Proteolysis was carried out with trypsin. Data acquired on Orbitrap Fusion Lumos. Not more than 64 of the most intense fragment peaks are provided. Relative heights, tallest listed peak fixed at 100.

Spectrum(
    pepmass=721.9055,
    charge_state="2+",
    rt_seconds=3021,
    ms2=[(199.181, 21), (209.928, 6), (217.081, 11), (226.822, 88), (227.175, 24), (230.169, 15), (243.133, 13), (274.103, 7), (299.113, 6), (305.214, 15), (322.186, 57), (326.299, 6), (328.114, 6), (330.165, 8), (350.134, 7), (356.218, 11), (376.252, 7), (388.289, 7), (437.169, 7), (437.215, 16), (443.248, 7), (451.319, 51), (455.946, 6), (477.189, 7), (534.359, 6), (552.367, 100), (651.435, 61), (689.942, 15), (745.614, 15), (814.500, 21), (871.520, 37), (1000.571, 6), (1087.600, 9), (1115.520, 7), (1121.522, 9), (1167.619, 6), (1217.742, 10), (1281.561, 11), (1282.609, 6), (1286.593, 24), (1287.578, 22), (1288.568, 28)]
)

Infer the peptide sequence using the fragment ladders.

The precursor appears at m/z 721.9055 with charge 2+; its neutral mass is 1441.796 Da.

Starting from water plus a proton (19.018), the y series reads from the C-terminus:
y1 451.319: +432.301 = K(+304.21)
y2 552.367: +101.048 = T
y3 651.435: +99.068 = V
y4 814.500: +163.065 = Y
y5 871.520: +57.020 = G
y6 1000.571: +129.051 = E
y7 1087.600: +87.029 = S
Interval from the last y ion to the full peptide (MH+): 355.20 = an unassigned stretch

The b series is read from the N-terminus and starts from a proton (1.007):
b2 227.175: +226.168 = perhaps L/I + L/I
b3 356.218: +129.043 = E
b4 443.248: +87.030 = S

Partial sequence: [226.168]ESEGYVTK[TMTpro].

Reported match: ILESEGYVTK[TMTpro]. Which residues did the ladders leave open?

The gap of 226.168 is IL, calculated 226.168.
Peptide mass: 1441.799 Da (calculated).

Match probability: 0.99
Fragment assignments: 199.181 = a2 | 217.081 = ES internal | 227.175 = b2 | 243.133 = LE internal | 274.103 = SEG internal | 305.214 = intact tag | 330.165 = LES internal | 350.134 = EGY internal | 356.218 = b3 | 437.169 = SEGY internal | 443.248 = b4 | 451.319 = y1 | 534.359 = y2-H2O | 552.367 = y2 | 651.435 = y3 | 814.500 = y4 | 871.520 = y5 | 1000.571 = y6 | 1087.600 = y7